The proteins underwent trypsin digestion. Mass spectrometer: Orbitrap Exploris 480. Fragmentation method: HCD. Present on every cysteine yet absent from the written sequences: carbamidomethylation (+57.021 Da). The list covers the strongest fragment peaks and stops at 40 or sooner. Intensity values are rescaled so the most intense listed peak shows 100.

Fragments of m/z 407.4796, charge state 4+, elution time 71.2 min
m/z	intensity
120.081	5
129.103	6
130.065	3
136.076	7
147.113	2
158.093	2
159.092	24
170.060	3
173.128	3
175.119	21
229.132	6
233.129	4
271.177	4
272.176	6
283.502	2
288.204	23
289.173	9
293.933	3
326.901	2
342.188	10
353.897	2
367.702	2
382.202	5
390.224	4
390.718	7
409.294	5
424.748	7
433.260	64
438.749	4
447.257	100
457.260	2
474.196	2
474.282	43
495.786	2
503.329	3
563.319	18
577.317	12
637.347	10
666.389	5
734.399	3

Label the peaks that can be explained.
  175.12 y1 +R
  288.20 y2 +I
  474.28 y3 +W
  637.35 y4 +Y
  734.40 y5 +P
  367.70 y5 2+
  342.19 b5 2+
  390.72 b6 2+ +P
  447.26 b7 2+ +I
  495.79 b8 2+ +P
  577.32 b9 2+ +Y
  158.09 y1-NH3
  271.18 y2-NH3
  457.26 y3-NH3
  229.13 y3-NH3 2+
  382.20 b6-NH3 2+
  438.75 b7-NH3 2+
  136.08 imm(Y)
  159.09 imm(W)

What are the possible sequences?
* QRQNRPIPYWIR, 0.99

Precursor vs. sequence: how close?
Theoretical m/z 407.4798; mass error -0.6 ppm.

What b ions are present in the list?
b5, b6, b7, b8 and b9.

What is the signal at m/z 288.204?
The peak at m/z 288.204 is assigned to y2, which represents the last 2 residues (IR), charge 1+.

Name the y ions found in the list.
y1, y2, y3, y4 and y5.